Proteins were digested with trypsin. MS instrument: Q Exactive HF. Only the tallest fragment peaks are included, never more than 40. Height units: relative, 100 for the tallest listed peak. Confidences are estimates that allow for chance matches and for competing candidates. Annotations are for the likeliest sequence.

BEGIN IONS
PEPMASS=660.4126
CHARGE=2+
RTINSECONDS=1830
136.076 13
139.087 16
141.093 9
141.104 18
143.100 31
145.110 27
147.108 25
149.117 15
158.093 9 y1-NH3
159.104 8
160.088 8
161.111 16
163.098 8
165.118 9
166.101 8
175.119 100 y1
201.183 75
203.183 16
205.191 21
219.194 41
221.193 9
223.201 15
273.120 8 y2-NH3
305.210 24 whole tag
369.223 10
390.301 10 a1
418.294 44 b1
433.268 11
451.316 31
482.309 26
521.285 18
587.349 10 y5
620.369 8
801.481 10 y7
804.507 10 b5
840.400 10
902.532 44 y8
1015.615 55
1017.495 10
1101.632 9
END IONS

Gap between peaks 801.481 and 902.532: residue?
Spacing 101.051 -> threonine (T), residue mass 101.048.

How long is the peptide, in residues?
Residues: 9.

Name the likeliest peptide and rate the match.
[iTRAQ8plex]-ITTIAILDR
Match probability: 99%

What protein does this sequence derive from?
Cadherin 2 (A0A3Q1GW42), residues 557 to 565.

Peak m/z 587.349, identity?
m/z 587.349 is identified as y5, representing the last 5 residues (AILDR), charge 1+.

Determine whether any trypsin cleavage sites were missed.
The peptide contains none.